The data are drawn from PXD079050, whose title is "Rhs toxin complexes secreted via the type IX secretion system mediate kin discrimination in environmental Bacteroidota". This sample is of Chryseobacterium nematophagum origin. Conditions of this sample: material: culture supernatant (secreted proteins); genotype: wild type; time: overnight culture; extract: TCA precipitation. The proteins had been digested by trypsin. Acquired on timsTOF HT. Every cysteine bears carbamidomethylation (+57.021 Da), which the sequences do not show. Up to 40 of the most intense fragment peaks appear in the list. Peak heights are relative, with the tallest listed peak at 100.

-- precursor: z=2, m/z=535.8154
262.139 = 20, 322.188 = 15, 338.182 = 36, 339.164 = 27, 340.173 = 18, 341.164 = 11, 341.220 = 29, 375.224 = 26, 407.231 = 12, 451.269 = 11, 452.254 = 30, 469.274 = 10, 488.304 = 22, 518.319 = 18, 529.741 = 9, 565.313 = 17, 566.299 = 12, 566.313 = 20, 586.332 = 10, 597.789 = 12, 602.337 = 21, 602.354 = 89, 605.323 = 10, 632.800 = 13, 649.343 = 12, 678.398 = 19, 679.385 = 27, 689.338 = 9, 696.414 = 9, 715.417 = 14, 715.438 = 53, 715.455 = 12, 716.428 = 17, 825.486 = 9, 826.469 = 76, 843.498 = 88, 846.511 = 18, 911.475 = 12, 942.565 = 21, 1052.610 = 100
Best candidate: QVQINLIDK, 0.99
Elemental formula: C47H83N13O15
Precursor mass error: +2.9 ppm
Cleavages seen: 7 of 8
Observed mass: 1069.616 Da
Explained peaks: 602.35 y5 | 843.50 y7 | 826.47 y7-NH3 | 715.44 y6 | 338.18 b3-H2O | 452.25 b4-NH3 | 341.22 internal-VQI | 339.16 b3-NH3 | 679.39 b6-NH3 | 375.22 y3 | 488.30 y4 | 942.57 y8 | 262.14 y2 | 678.40 b6-H2O | 565.31 b5-H2O | 566.30 b5-NH3 | 451.27 b4-H2O | 469.27 b4 | 696.41 b6 | 825.49 y7-H2O